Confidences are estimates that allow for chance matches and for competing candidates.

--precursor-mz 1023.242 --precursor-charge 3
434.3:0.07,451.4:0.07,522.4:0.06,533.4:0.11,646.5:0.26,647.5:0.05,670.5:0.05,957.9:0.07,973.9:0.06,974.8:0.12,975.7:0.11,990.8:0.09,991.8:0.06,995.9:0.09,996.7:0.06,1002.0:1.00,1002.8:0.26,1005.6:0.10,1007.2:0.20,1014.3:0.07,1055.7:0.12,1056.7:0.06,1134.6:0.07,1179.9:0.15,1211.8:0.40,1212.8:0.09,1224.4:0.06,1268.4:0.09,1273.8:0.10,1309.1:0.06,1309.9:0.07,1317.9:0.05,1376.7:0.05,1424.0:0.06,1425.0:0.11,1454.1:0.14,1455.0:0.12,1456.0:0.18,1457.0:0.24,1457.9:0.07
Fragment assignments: 451.4 y1+ +K[TMTpro]; 522.4 y2+ +A; 1007.2 y12++; 1211.8 y16++; 1268.4 y17++ +I; 1317.9 y18++ +V; 434.3 b1+ +[TMTpro]-E; 533.4 b2+ +V; 646.5 b3+ +I; 1055.7 b7+; 1224.4 b16++; 1273.8 b17++ +V; 647.5 b3+ M+1
Candidates, best first: {"[TMTpro]-EVIPVNVPEAQEEM[Oxidation]K[TMTpro]EVAK[TMTpro]": 0.90}
Modifications: a TMTpro tag on the N-terminus, oxidation on M14, a TMTpro tag on K15 and a TMTpro tag on K19 | Formula: C117[13C]21H230N26[15N]6O42S | Calculated mass: 3066.7093 Da | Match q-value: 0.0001 | Protein: Bifunctional glutamate/proline--tRNA ligase (EPRS1, P07814)

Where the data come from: Species: Homo sapiens. Trypsin digestion with RapiGest, TMTpro 16plex labelling, C18 SPE, Accucore150 column 180 min gradient, Orbitrap Fusion Lumos, MS3 TMT with real-time search. Conditions of this sample: strain: HEK293T; material: cultured cells; extract: AHA-labelled newly synthesized proteins, streptavidin enrichment. The protease used was trypsin. Note that the data were acquired on Orbitrap Fusion Lumos with CID fragmentation. Fragments were measured at unit resolution, so match them within 0.5 m/z.